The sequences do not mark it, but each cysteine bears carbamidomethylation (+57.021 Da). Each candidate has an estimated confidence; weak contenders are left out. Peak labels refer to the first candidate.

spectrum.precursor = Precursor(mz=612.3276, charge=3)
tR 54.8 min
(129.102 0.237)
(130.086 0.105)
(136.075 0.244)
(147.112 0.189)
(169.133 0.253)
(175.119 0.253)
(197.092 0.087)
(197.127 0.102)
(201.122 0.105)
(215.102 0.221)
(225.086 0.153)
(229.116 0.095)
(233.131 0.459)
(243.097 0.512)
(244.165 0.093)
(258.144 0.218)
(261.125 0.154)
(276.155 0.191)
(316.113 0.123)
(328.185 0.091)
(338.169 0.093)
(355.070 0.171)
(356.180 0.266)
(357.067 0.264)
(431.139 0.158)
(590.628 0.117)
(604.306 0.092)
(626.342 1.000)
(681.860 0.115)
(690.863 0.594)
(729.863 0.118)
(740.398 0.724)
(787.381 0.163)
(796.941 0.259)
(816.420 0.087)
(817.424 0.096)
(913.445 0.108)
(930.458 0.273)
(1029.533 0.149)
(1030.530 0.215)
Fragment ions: nothing assigned
Best match: no confident match
Observed mass: 1833.961 Da

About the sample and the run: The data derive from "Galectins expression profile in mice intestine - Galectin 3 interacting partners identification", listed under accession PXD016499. Sample source (organism): Mus musculus. The sample: strain: C57BL/6; material: jejunum enterocytes. Digestion enzyme: trypsin. Fragmentation mode: HCD.